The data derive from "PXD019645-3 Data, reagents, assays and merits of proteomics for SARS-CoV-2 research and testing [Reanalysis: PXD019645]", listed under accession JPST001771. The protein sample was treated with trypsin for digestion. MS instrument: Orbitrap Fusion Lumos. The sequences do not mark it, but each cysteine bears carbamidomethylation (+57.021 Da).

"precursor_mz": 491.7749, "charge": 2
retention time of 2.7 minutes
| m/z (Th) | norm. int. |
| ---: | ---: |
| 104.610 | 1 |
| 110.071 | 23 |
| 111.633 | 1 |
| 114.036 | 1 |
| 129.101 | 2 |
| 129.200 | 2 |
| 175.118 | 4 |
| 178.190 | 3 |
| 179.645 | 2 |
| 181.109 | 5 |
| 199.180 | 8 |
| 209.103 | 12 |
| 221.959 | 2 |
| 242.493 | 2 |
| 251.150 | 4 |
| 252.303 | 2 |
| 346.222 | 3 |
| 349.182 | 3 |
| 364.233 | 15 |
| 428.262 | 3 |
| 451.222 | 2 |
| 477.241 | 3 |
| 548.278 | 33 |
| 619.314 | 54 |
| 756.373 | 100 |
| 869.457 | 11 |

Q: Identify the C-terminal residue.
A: R (arginine).

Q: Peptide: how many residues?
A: 9 amino acid residues.

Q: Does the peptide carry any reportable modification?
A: None to report.

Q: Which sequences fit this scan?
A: LLHAAQSSR (0.99)

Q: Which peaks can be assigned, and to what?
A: y1 at 175.118, y3 at 349.182, y4 at 477.241, y5 at 548.278, y6 at 619.314, y7 at 756.373, y8 at 869.457, b3 at 364.233, b3-H2O at 346.222, a2 at 199.180, int. HA-CO at 181.109, int. HA at 209.103, int. LH at 251.150, immonium H at 110.071

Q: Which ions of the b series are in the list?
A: b3.

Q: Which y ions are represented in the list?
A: y1, y3, y4, y5, y6, y7 and y8.

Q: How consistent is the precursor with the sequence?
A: The theoretical value, m/z 491.7751, yields a relative error of -0.3 ppm.

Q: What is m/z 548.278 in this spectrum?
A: At m/z 548.278 the ion is y5, which denotes the last 5 residues (AQSSR), charge 1+.